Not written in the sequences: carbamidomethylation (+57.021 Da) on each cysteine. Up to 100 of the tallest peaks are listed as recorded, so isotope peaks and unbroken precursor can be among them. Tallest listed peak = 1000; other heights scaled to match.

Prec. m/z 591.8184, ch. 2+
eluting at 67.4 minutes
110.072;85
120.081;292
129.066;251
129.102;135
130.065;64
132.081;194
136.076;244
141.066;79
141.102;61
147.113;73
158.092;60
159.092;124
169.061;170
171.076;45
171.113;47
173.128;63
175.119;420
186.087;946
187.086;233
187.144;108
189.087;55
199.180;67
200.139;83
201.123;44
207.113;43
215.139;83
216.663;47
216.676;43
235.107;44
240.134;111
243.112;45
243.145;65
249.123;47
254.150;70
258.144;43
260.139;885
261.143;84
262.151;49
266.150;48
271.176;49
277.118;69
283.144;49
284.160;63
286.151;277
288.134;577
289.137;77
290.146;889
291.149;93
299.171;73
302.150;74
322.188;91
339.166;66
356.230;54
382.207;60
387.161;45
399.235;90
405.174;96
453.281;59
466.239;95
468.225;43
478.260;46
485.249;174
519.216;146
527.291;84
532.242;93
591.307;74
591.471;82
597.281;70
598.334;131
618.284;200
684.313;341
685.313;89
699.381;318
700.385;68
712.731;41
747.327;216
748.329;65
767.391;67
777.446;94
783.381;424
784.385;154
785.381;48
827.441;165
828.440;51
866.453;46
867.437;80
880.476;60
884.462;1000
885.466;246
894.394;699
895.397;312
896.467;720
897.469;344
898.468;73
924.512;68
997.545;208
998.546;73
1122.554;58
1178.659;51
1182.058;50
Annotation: immonium F = 120.08 | immonium Y = 136.08 | a2 = 158.09 | b2-17 = 169.06 | y1 = 175.12 | b2 = 186.09 | a3 = 271.18 | b3 = 299.17 | y2 = 322.19 | b4-17 = 339.17 | b5-18 = 466.24 | y3-17 = 468.23 | y3 = 485.25 | y4 = 598.33 | y5 = 699.38 | y5 isotope = 700.39 | y6 = 827.44 | y6 isotope = 828.44 | y7-18 = 866.45 | y7-17 = 867.44 | y7 = 884.46 | y7 isotope = 885.47 | y8 = 997.55 | y8 isotope = 998.55
Peptide candidates:
1. ANIGQTIYFR (99%)
Modified residues: none; Elemental formula: C54H83N15O15; Calculated monoisotopic mass: 1181.6193 Da; Share of listed intensity explained: 32%; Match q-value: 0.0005; Protein match: Aspartate--tRNA ligase, cytoplasmic (A0A0F7SGA7); Location: 101-110; Neutral mass: 1181.622 Da

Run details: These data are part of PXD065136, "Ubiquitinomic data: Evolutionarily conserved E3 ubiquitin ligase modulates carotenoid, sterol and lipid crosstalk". The biological material was derived from Phaffia rhodozyma. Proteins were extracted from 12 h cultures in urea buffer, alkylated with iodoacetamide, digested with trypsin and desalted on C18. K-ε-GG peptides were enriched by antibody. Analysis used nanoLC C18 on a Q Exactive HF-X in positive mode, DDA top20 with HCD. enzyme=trypsin. These are HCD spectra acquired on Q Exactive HF-X.